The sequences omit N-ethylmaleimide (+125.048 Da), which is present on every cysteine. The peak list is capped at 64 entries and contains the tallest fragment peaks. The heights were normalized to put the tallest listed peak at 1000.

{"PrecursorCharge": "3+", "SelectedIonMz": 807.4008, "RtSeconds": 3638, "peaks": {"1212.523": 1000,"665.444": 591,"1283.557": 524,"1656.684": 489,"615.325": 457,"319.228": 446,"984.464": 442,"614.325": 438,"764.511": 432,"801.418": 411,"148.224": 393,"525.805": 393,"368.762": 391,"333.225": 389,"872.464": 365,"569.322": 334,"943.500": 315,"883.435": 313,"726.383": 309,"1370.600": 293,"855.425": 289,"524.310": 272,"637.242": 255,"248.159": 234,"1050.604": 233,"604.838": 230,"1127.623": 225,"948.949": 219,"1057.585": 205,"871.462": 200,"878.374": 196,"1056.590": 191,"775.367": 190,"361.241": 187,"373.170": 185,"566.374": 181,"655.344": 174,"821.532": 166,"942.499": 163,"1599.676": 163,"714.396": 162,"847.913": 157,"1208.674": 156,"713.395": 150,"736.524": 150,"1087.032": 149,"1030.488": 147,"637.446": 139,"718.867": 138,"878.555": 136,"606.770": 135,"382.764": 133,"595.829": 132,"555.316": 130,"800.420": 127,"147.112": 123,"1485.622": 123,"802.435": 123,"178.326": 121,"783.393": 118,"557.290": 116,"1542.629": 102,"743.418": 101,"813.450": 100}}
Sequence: RKPLAVVGGGDSACEEAMYLTK
Conf.: 99%
Modifications: only the fixed ones
Calculated monoisotopic mass: 2419.1876 Da
Error: -2.9 ppm
Intensity explained: 62%
Bonds covered: 17 of 21
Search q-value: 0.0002
Order not shown by the fragments: R1-A5
Assignments:
ion	m/z
y1	147.112
y2	248.159
b6++	333.225
y3	361.241
b7++	382.764
y4	524.310
b11++	525.805
b5	566.374
b12++	569.322
b13-H2O++	595.829
b13++	604.838
y9++	606.770
a6	637.446
y5	655.344
b6	665.444
b14++	718.867
y6	726.383
b7	764.511
b15++	783.393
b8	821.532
b16++	847.913
y7	855.425
y16++	878.374
b9	878.555
b17++	883.435
b18++	948.949
y8	984.464
b19++	1030.488
b11	1050.604
b20++	1087.032
b13	1208.674
y9	1212.523
y10	1283.557
y11	1370.600
y12	1485.622
y13	1542.629
y14	1599.676
y15	1656.684

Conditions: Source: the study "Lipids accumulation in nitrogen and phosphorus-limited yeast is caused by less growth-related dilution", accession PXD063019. The study's record names Yarrowia lipolytica and Rhodotorula toruloides. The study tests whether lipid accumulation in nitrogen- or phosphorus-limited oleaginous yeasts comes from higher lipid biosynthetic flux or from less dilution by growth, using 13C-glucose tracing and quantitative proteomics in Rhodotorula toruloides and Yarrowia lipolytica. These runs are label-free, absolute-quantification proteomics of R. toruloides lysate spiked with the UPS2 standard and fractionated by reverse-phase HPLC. The sample: strain: IFO0880; material: cells; method: label-free data-dependent acquisition, Orbitrap Fusion Lumos. The proteins had been digested by trypsin. The spectra were recorded with HCD fragmentation.